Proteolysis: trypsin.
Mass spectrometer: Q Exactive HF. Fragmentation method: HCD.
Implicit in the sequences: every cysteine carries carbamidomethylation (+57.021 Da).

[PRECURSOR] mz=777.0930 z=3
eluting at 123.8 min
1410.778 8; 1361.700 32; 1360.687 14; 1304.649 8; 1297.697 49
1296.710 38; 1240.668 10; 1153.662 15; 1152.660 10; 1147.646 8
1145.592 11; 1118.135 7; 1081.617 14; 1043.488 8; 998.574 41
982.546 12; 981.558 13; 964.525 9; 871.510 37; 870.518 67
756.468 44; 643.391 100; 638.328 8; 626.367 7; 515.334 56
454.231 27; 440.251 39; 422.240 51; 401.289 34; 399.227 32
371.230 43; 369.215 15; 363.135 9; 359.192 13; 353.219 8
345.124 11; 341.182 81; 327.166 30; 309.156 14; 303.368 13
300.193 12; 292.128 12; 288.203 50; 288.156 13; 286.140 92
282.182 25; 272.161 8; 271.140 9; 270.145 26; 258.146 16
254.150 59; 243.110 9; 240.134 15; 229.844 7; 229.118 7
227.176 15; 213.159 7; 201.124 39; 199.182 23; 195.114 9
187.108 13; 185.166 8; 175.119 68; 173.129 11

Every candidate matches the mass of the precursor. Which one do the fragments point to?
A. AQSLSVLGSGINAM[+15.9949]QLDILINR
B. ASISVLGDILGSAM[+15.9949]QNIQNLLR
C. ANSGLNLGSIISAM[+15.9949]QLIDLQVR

B, peptide ASISVLGDILGSAM[+15.9949]QNIQNLLR. b and y ions that find a matching peak: 2 for A, 12 for B and 2 for C.

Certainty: 0.99
Labelled peaks:
int. SI-CO	173.129
y(1)	175.119
int. VL-CO	185.166
int. SV	187.108
int. IL-CO	199.182
int. SI	201.124
int. VL	213.159
int. IL	227.176
int. DI	229.118
int. LGS-H2O	240.134
int. QN	243.110
b(3)-H2O	254.150
int. LGS	258.146
int. SIS-H2O	270.145
b(3)	272.161
int. ISV-H2O	282.182
int. LGD	286.140
int. SIS	288.156
y(2)	288.203
int. ISV	300.193
b(4)-H2O	341.182
b(4)	359.192
int. GSAM[+15.9949]	363.135
int. ILGS	371.230
int. LGDI	399.227
y(3)	401.289
b(5)-H2O	440.251
y(4)	515.334
y(5)-NH3	626.367
y(5)	643.391
y(6)	756.468
y(7)	870.518
y(8)-NH3	981.558
y(8)	998.574
y(9)-CH4SO	1081.617
y(9)	1145.592
y(12)-CH4SO	1296.710
y(12)	1360.687